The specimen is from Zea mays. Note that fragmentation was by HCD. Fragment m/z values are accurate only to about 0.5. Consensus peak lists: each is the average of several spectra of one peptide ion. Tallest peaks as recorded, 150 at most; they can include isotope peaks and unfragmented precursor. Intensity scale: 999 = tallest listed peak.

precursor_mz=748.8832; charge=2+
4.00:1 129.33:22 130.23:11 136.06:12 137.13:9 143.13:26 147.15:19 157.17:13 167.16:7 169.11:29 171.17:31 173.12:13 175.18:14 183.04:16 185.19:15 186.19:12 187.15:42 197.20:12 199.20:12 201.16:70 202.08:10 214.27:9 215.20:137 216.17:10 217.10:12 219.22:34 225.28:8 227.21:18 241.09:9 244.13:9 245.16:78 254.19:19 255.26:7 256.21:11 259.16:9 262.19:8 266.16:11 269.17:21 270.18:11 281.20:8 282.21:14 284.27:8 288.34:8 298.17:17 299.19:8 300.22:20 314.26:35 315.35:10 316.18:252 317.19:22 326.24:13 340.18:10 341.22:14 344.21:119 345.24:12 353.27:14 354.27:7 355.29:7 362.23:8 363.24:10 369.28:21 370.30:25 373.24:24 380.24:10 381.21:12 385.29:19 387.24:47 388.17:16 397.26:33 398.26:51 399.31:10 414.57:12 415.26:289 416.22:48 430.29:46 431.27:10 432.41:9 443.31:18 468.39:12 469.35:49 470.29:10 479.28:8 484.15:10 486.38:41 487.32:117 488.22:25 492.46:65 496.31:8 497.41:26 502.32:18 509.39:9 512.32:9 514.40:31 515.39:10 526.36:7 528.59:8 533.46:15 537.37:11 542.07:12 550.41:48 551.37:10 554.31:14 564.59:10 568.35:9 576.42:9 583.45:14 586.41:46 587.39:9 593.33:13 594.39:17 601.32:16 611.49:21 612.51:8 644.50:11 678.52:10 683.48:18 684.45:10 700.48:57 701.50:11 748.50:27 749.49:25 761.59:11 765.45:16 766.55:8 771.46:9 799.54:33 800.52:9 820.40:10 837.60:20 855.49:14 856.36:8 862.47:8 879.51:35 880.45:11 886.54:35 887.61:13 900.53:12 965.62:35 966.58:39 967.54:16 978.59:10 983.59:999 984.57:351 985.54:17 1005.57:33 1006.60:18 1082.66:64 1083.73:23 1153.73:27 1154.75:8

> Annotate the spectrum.
373.24: y3 +PEK, 430.29: y4 +G, 487.32: y5 +G, 586.41: y6 +V, 700.48: y7 +N, 799.54: y8 +V, 886.54: y9 +S, 983.59: y10 +P, 492.46: y10^2+, 1082.66: y11 +V, 1153.73: y12 +A, 215.20: b2 +VD, 344.21: b3 +E, 415.26: b4 +A, 514.40: b5 +V, 611.49: b6 +P, 469.35: y5-H2O, 965.62: y10-H2O, 966.58: y10-NH3, 397.26: b4-H2O, 398.26: b4-NH3, 187.15: a2, 316.18: a3, 387.24: a4, 486.38: a5, 399.31: b4-NH3 iso1, 416.22: b4 iso1, 431.27: y4 iso1, 488.22: y5 iso1, 515.39: b5 iso1, 587.39: y6 iso1, 612.51: b6 iso1, 701.50: y7 iso1, 800.52: y8 iso1, 887.61: y9 iso1, 967.54: y10-NH3 iso1, 984.57: y10 iso1, 1083.73: y11 iso1, 1154.75: y12 iso1

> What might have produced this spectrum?
VDEAVPSVNVGGPEK (0.99)

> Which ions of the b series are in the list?
b2, b3, b4, b5 and b6.